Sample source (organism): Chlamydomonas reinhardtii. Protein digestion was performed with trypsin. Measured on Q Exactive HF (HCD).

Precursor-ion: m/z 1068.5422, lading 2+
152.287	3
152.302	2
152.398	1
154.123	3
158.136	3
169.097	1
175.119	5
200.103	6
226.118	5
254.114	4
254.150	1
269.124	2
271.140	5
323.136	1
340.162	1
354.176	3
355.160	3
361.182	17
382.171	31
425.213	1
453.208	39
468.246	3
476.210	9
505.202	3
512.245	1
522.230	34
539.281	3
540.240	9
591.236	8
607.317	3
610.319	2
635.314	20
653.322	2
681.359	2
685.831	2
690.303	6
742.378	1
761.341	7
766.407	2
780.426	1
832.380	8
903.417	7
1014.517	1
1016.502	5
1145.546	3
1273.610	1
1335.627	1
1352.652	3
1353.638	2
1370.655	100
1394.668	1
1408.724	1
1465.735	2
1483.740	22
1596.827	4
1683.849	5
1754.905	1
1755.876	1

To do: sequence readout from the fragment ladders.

The precursor is at m/z 1068.5422, its charge is 2+, and its neutral mass is 2135.070 Da.

y ladder as read from the C-terminus, with water plus a proton (19.018) as the base:
y1 175.119: +156.101 = R
y? 361.182: +186.063 = a mass that would fit W, or A + D, or E + G
y? 476.210: +115.028 = D
y? 591.236: +115.026 = D
y? 690.303: +99.067 = V
y? 761.341: +71.038 = A
y? 832.380: +71.039 = A
y? 903.417: +71.037 = A
y? 1016.502: +113.085 = L/I
y? 1145.546: +129.044 = E
y? 1273.610: +128.064 = Q
y? 1370.655: +97.045 = P
y? 1483.740: +113.085 = L/I
y? 1596.827: +113.087 = L/I
y? 1683.849: +87.022 = S
y? 1754.905: +71.056 = A
Spacing between the final y ion and MH+: 381.17 = an open gap

The b series goes from the N-terminus, and its starting value is a proton (1.007):
b? 254.114: +253.107 = an open gap
b? 382.171: +128.057 = Q
b? 453.208: +71.037 = A
b? 540.240: +87.032 = S
b? 653.322: +113.082 = L/I
b? 766.407: +113.085 = L/I

Together the steps give (253.107 Da)QASLLPQELAAAVDD(186.063 Da)R, with each open stretch written as its mass. L is written for L/I.

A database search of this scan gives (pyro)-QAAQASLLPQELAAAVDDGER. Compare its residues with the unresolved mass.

The gap of 253.107 is (pyro)-QAA, calculated 253.106.
The gap of 186.063 is GE, calculated 186.064.
Calculated mass 2135.049 Da; observed 2135.070 Da.

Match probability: 90%
Interpreted peaks: 1370.66 y13 | 453.21 b5 | 522.23 b6-18 | 382.17 b4 | 1483.74 y14 | 635.31 b7-18 | 361.18 y3 | 540.24 b6 | 476.21 y4 | 591.24 y5 | 832.38 y8 | 761.34 y7 | 903.42 y9 | 200.10 internal-AQ | 690.30 y6 | 1683.85 y16 | 271.14 internal-AAQ | 175.12 y1 | 1016.50 y10 | 226.12 a3 | 1596.83 y15 | 254.11 b3 | 468.25 internal-LPQE | 1145.55 y11 | 1352.65 y13-18 | 355.16 internal-PQE | 354.18 a4 | 539.28 internal-PQELA | 610.32 internal-PQELAA | 766.41 b8 | 685.83 y13^2+ | 653.32 b7 | 1353.64 y13-17 | 1465.74 y14-18 | 512.25 a6 | 1754.91 y17 | 425.21 a5 | 1273.61 y12 | 742.38 y14^2+